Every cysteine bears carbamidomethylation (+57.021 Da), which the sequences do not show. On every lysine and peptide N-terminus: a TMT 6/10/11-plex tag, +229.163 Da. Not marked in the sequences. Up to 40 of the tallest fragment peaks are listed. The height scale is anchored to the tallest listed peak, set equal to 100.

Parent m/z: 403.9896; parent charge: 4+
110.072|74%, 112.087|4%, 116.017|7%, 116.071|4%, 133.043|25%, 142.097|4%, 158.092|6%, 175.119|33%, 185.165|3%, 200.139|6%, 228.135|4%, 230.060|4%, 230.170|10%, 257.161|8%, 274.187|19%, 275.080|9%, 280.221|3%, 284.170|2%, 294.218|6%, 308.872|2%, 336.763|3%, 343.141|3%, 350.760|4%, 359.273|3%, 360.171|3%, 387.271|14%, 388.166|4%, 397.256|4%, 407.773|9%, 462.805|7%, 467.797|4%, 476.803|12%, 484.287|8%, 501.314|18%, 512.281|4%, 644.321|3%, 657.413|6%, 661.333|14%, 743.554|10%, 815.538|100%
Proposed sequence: KLDHCNIVR (confidence 0.99)
Monoisotopic mass: 1611.9285 Da
Bonds covered: 8 of 8
Identified fragments:
ion	m/z
y1	175.119
y2	274.187
y3	387.271
y4	501.314
b1 2+	294.218
b2 2+	350.760
b3	815.538
b4 2+	476.803
y1-NH3	158.092
y2-NH3	257.161
y4-NH3	484.287
y5-NH3	644.321
b4-H2O 2+	467.797
int. NI-CO	200.139
int. NI	228.135
int. CN	275.080
int. CNI	388.166
Imm-H	110.072
Imm-R-NH3	112.087
Imm-C(cam)	133.043
intact tag	230.170

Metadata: The sample derives from Homo sapiens. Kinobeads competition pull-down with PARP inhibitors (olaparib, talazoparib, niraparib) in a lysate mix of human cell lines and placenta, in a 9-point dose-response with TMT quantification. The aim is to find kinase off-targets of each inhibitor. Conditions of this sample: material: lysate mix of HEK293, K-562, HepG2 cells and placenta; method: kinobeads pull-down, TMT labelled. The peptides come from proteins digested with trypsin.